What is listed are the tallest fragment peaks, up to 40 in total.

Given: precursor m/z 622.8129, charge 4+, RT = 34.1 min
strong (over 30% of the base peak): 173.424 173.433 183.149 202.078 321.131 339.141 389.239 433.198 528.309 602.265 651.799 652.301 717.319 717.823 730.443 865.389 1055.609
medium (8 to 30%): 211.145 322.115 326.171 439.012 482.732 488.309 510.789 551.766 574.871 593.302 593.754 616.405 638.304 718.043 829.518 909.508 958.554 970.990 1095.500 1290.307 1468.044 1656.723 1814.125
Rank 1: SNHPIMVDGHDVMPEVNKVLEK (confidence 0.90)
PTMs: none
Precursor mass error: -1.0 ppm
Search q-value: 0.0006
Source protein: Glucose-6-phosphate isomerase (LOC106587569, A0A1S3PV75)
Protein's organism: Salmo salar
Precursor neutral mass: 2487.222 Da
Order not fixed by the main ion series: S1-H3, P4-D11, L20-K22
Identified fragments:
int. PI-CO 183.149
int. PI 211.145
b3-H2O 321.131
b3-NH3 322.115
int. PEV 326.171
b3 339.141
y3 389.239
y4 488.309
y9²⁺ 528.309
b11-NH3²⁺ 593.754
b11²⁺ 602.265
y5 616.405
b12²⁺ 651.799
b12²⁺ iso1 652.301
b13²⁺ 717.319
b13²⁺ iso1 717.823
y6 730.443
y7 829.518
y8 958.554
y9 1055.609

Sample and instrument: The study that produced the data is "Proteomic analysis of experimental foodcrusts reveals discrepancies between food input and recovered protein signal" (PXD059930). Proteins were subjected to digestion with trypsin. The measurements used Orbitrap Fusion as the mass spectrometer and HCD for fragmentation.